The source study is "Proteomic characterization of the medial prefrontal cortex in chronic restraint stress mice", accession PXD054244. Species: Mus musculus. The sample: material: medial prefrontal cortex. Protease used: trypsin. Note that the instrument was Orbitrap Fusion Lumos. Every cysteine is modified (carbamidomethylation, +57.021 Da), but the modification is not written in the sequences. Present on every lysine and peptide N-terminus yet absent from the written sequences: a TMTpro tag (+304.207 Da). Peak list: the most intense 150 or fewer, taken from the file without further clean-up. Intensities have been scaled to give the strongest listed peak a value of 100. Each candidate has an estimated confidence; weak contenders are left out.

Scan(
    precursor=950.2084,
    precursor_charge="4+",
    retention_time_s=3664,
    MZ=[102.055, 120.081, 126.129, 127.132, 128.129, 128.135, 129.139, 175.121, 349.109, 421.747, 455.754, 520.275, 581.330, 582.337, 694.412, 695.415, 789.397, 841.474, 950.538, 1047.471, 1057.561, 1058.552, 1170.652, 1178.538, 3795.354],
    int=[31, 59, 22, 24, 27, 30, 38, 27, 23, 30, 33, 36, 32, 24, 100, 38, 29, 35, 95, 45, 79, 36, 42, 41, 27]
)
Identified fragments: 175.121 (y1), 789.397 (y7), 1047.471 (y9), 1178.538 (y10), 581.330 (b2), 694.412 (b3), 841.474 (b4), 1057.561 (b6), 1170.652 (b7), 102.055 (imm E), 120.081 (imm F), 126.129 (reporter ion), 127.132 (reporter ion), 128.129 (reporter ion), 128.135 (reporter ion), 129.139 (reporter ion), 582.337 (b2 isotope), 695.415 (b3 isotope)
Best match: EFIFSELLANLYSCGDQNTLMEESAEQAQR
Probability correct: 90%
Precursor mass error: +4.2 ppm; Cleavages seen: 9 of 29; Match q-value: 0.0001; Protein match: Dynamin-1 (Dnm1, P39053); Protein positions: 695-724; Measured neutral mass: 3796.804 Da; Stretches of unproven order: E1-F2, S5-E6, L8-L20, S24-Q29